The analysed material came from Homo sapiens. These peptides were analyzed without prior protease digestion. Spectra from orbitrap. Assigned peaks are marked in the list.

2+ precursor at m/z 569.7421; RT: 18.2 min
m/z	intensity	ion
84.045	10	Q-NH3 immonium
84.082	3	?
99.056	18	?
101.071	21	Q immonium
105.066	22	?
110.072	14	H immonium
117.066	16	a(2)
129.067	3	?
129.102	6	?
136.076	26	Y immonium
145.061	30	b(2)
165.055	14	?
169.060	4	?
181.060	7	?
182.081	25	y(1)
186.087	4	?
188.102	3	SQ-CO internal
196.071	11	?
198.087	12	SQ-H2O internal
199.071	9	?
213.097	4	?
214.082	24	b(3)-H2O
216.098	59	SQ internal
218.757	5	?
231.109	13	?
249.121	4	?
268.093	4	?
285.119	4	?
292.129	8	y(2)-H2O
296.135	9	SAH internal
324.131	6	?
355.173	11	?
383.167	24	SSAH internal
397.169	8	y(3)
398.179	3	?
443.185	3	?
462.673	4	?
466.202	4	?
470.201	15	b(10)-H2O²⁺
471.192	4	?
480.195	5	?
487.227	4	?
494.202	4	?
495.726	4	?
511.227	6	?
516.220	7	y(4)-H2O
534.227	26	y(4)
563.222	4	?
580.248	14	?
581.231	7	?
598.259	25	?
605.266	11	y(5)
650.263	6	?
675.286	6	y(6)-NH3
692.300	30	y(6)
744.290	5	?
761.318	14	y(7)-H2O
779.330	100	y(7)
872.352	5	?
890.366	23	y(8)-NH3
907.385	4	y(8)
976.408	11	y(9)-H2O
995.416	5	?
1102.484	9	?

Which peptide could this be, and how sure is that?
GSSQSSAHSQY [99%]